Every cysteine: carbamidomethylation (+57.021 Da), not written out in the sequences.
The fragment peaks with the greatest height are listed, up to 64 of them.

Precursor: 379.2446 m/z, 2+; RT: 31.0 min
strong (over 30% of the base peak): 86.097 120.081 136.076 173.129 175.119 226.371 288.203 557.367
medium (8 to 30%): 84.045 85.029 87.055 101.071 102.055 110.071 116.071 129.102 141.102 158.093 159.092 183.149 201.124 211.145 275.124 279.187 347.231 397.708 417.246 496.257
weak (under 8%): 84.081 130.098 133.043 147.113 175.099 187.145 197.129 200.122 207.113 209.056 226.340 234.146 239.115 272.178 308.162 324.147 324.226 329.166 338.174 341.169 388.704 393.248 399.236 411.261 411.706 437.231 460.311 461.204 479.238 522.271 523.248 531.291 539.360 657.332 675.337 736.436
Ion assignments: 173.129 -> a2, 86.097 -> imm. L/I, 557.367 -> y5, 279.187 -> y5++, 201.124 -> b2, 347.231 -> y3, 129.102 -> y1-H2O, 324.226 -> PLL internal, 234.146 -> y2, 460.311 -> y4, 84.081 -> imm. K-NH3, 147.113 -> y1, 411.261 -> b4, 393.248 -> b4-H2O, 539.360 -> y5-H2O
Suggested sequence: TVPLLSK
Match confidence: near certain
Modifications: none | Precursor error: +0.1 ppm | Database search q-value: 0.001 | Taxon: Homo sapiens | Order taken from the database: T1-V2

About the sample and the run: This one is from Homo sapiens. Sample details: strain: MCF7; material: cells; extract: pan-14-3-3 immunoprecipitation. For digestion, trypsin was used. Spectra from Orbitrap Exploris 480, fragmentation method HCD.